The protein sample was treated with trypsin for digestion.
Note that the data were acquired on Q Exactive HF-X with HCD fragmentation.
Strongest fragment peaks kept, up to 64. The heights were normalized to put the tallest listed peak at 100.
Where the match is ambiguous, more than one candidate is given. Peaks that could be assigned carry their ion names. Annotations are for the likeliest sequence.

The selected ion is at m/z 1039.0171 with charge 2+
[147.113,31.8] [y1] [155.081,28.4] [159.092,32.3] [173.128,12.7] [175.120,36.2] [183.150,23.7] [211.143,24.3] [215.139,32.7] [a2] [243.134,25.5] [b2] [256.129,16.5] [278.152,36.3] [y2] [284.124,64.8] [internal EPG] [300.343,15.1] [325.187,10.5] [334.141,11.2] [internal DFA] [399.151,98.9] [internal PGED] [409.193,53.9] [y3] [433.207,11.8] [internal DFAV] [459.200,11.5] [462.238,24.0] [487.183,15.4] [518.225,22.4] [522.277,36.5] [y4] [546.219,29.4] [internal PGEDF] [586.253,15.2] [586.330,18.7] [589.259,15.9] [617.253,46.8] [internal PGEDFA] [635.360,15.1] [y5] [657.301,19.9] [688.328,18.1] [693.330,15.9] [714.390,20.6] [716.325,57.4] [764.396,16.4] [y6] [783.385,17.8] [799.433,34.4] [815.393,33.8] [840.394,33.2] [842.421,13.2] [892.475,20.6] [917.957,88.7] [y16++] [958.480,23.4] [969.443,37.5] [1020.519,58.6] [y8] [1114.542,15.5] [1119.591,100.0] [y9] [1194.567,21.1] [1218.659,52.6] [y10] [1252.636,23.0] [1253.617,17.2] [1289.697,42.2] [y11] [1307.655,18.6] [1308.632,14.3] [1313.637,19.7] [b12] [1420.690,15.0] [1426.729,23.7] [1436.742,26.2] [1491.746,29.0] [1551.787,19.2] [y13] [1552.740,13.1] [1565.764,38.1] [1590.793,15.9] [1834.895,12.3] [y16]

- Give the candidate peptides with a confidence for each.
  LEPGEDFAVVQQEIIMMK (very high, 99%)